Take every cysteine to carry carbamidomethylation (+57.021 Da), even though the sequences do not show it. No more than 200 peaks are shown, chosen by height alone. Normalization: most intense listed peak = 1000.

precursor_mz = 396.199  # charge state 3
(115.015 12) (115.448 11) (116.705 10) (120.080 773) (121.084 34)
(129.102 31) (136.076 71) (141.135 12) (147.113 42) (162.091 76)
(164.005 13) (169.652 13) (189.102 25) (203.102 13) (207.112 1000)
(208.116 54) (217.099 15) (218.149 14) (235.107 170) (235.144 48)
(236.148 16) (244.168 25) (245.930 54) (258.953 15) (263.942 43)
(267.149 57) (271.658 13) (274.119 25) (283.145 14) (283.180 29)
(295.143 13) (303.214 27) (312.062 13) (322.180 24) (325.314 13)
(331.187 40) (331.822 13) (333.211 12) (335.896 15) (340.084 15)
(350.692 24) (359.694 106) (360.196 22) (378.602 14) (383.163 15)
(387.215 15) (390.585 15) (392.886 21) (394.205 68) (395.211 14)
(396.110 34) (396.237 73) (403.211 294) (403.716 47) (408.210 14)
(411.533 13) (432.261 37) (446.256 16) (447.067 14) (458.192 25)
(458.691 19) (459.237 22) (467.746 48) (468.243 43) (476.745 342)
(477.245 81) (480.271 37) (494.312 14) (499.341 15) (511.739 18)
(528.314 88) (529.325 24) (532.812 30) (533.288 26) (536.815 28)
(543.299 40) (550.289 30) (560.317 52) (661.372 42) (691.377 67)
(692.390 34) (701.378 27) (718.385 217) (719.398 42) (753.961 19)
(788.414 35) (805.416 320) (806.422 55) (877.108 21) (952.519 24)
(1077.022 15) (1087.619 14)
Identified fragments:
147.113 → y1 +K
303.214 → y2 +R
432.261 → y3 +E
560.317 → y4 +Q
661.372 → y5 +T
331.187 → y5^2+
718.385 → y6 +G
359.694 → y6^2+
805.416 → y7 +S
403.211 → y7^2+
476.745 → y8^2+ +F
550.289 → y9^2+ +F
235.107 → b2 +SF
129.102 → y1-18
543.299 → y4-17
271.658 → y4-18^2+
322.180 → y5-18^2+
350.692 → y6-18^2+
394.205 → y7-18^2+
467.746 → y8-18^2+
217.099 → b2-18
511.739 → b9-18^2+
207.112 → a2
267.149 → int FF-28
295.143 → int FF
120.080 → immonium F
121.084 → immonium F 13C
208.116 → a2 13C
360.196 → y6^2+ 13C
403.716 → y7^2+ 13C
468.243 → y8-18^2+ 13C
477.245 → y8^2+ 13C
806.422 → y7 13C
Best match: SFFSGTQERK [confident]
Modifications: none | Intensity explained: 74% | Taxon: Homo sapiens | Precursor neutral mass: 1185.575 Da

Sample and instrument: The sample analysed here came from Homo sapiens. Protease: trypsin. Frag. method: HCD.